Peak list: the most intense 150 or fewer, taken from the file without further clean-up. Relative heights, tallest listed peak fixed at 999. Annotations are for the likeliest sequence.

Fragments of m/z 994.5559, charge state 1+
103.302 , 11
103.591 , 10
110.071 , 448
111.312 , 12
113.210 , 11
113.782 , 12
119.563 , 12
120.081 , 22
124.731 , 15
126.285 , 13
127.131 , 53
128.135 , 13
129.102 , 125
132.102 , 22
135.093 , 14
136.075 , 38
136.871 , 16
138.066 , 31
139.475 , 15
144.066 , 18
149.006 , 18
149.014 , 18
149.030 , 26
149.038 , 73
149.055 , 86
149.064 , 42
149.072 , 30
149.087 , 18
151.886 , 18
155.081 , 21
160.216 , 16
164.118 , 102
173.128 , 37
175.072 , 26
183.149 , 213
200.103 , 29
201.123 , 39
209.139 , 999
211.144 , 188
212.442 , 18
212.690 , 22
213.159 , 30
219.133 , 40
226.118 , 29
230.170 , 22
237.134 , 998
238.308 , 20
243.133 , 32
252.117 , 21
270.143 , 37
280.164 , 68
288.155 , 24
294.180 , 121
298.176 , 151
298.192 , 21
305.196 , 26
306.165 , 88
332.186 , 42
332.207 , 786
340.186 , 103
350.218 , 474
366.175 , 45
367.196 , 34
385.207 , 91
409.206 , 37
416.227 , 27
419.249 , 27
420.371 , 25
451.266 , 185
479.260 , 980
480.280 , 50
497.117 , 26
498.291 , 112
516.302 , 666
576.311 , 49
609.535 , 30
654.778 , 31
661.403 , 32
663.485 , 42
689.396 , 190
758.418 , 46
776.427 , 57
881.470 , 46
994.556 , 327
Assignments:
y1 132.10
y2 219.13
y3 306.17
y4 419.25
y5 516.30
b2 237.13
b3 350.22
b4 479.26
b5 576.31
b6 689.40
b7 776.43
y2-H2O 201.12
y3-H2O 288.16
y5-H2O 498.29
a2 209.14
a4 451.27
a6 661.40
p 994.56
int(SS) 175.07
int(PL-CO) 183.15
int(PL) 211.14
int(VL) 213.16
int(LE) 243.13
int(PLS-H2O) 280.16
int(PLS) 298.18
int(LEP) 340.19
int(PLSS) 385.21
imm(H) 110.07
Top candidate: HVLEPLSSL (confidence 99%)
Modifications: none
Monoisotopic mass: 993.5495 Da
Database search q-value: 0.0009
Protein match: Diphthine methyltransferase (DPH7, Q9BTV6)
Location: 128-136
Taxon: Homo sapiens
Neutral mass: 993.549 Da

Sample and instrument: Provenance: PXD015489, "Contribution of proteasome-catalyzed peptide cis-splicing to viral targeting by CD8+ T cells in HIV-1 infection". Source organism: Homo sapiens. The study asks whether proteasome-catalyzed peptide cis-splicing generates HLA class I-bound HIV-1 epitopes on infected cells. HLA-I peptides were immunoprecipitated from HIV-1-infected and uninfected human cell lines (C8166 T cells and CD4.221 single HLA allele transfectants) and sequenced de novo by LC-MS/MS to find spliced viral peptides. Experimental condition: strain: CD4.221 HLA-C*03:03 transfectant; material: B cell line cells; treatment: HIV-1 NL4-3 infection; extract: HLA class I-bound peptides (W6/32 immunoprecipitation). A protease was not used on the sample before the peptides were measured. Spectrometer: Orbitrap Fusion Lumos.